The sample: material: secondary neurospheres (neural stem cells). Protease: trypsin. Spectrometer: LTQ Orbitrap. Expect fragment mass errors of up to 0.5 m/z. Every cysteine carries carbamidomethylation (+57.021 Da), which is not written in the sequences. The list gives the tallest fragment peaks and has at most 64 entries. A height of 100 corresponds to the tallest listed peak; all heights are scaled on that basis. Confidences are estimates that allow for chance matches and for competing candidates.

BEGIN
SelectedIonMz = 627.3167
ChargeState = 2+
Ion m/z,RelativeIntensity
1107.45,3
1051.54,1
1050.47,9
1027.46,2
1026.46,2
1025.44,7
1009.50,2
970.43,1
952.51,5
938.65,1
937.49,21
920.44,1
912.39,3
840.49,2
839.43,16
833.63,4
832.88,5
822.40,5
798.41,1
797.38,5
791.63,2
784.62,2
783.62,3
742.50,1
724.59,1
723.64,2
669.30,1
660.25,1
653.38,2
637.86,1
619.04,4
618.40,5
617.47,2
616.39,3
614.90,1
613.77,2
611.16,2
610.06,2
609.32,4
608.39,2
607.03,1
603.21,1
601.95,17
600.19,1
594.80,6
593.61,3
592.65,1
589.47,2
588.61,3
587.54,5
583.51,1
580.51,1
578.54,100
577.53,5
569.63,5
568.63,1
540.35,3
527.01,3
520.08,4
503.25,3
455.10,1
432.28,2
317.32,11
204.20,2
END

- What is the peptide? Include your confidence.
  SNLRS[Phospho]LADIGK [0.90] / S[Phospho]NLRSLADIGK [0.05]
The peaks do not settle the modification site.

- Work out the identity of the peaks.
  y2 at 204.20; y3 at 317.32; y4 at 432.28; y5 at 503.25; y9 2+ at 527.01; b5-H3PO4 at 540.35; precursor-H3PO4 2+ at 578.54; y6 at 616.39; precursor-H2O 2+ at 618.40; b6-H3PO4 at 653.38; b7 at 822.40; b8-H3PO4 at 839.43; b8-H3PO4 isotope at 840.49; b8 at 937.49; b8 isotope at 938.65; b9-H3PO4 at 952.51; b10-H3PO4 at 1009.50; b9 at 1050.47; b9 isotope at 1051.54; b10 at 1107.45

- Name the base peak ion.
  m/z: 578.54 | Ion: precursor-H3PO4 2+ | Description: the whole peptide after loss of phosphoric acid

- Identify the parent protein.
  Electrogenic sodium bicarbonate cotransporter 1 (Slc4a4, O88343), residues 219 to 229.

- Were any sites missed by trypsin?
  Missed cleavage count: 1; located after R4.

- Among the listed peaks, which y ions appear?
  y2, y3, y4, y5, y6 and y9.